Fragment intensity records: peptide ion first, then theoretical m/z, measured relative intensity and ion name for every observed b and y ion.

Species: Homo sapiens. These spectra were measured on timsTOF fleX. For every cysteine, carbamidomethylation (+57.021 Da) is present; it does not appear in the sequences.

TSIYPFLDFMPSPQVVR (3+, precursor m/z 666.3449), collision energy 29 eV
* 299.687 -> 33 [y5 2+];
* 391.730 -> 30 [y7 2+];
* 457.250 -> 37 [y8 2+];
* 465.234 -> 38 [b4];
* 501.314 -> 31 [y4];
* 562.287 -> 18 [b5];
* 598.367 -> 40 [y5];
* 685.399 -> 58 [y6];
* 709.356 -> 17 [b6];
* 718.374 -> 45 [y12 2+];
* 766.900 -> 30 [y13 2+];
* 782.452 -> 100 [y7];
* 822.440 -> 48 [b7];
* 848.432 -> 51 [y14 2+];
* 913.492 -> 33 [y8];
* 937.467 -> 26 [b8];
* 1060.561 -> 25 [y9];
* 1084.535 -> 25 [b9];
* 1175.588 -> 14 [y10];
* 1215.575 -> 24 [b10];
* 1288.672 -> 5 [y11]

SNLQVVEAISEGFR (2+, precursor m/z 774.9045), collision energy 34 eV
* 315.166 -> 46 [b3];
* 379.209 -> 35 [y3];
* 443.225 -> 6 [b4];
* 508.251 -> 65 [y4];
* 542.293 -> 100 [b5];
* 595.283 -> 65 [y5];
* 641.362 -> 52 [b6];
* 708.367 -> 59 [y6];
* 770.404 -> 51 [b7];
* 779.405 -> 54 [y7];
* 841.441 -> 39 [b8];
* 908.447 -> 81 [y8];
* 954.525 -> 52 [b9];
* 1007.516 -> 52 [y9];
* 1106.584 -> 29 [y10];
* 1170.600 -> 9 [b11];
* 1227.622 -> 31 [b12];
* 1234.643 -> 27 [y11];
* 1374.690 -> 22 [b13];
* 1461.770 -> 32 [y13]

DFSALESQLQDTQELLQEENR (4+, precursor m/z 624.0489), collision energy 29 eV
* 289.162 -> 92 [y2];
* 418.204 -> 64 [y3];
* 421.172 -> 98 [b4];
* 534.256 -> 46 [b5];
* 547.247 -> 63 [y4];
* 663.298 -> 57 [b6];
* 675.306 -> 100 [y5];
* 751.858 -> 79 [y12 2+];
* 788.390 -> 33 [y6];
* 808.400 -> 44 [y13 2+];
* 878.389 -> 79 [b8];
* 901.474 -> 52 [y7];
* 991.473 -> 11 [b9]

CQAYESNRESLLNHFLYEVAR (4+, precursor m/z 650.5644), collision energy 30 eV
* 289.096 -> 28 [b2];
* 360.134 -> 15 [b3];
* 449.245 -> 28 [y7 2+];
* 474.267 -> 29 [y4];
* 517.775 -> 36 [y8 2+];
* 523.197 -> 31 [b4];
* 574.796 -> 32 [y9 2+];
* 613.249 -> 14 [b10 2+];
* 631.338 -> 28 [y10 2+];
* 637.330 -> 43 [y5];
* 652.240 -> 22 [b5];
* 669.791 -> 27 [b11 2+];
* 687.880 -> 20 [y11 2+];
* 726.333 -> 26 [b12 2+];
* 731.396 -> 24 [y12 2+];
* 750.414 -> 100 [y6];
* 783.354 -> 24 [b13 2+];
* 795.917 -> 22 [y13 2+];
* 851.884 -> 3 [b14 2+];
* 897.483 -> 69 [y7];
* 974.505 -> 18 [y16 2+];
* 1034.542 -> 15 [y8];
* 1120.558 -> 18 [y18 2+];
* 1148.585 -> 31 [y9];
* 1225.490 -> 10 [b10]

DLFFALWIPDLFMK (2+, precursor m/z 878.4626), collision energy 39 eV
* 229.118 -> 9 [b2];
* 278.153 -> 30 [y2];
* 376.187 -> 49 [b3];
* 425.222 -> 24 [y3];
* 523.255 -> 44 [b4];
* 538.306 -> 20 [y4];
* 594.292 -> 83 [b5];
* 653.333 -> 8 [y5];
* 707.376 -> 24 [b6];
* 750.385 -> 100 [y6];
* 863.470 -> 45 [y7];
* 893.456 -> 22 [b7];
* 1006.540 -> 10 [b8];
* 1049.549 -> 50 [y8];
* 1162.633 -> 37 [y9];
* 1233.670 -> 15 [y10]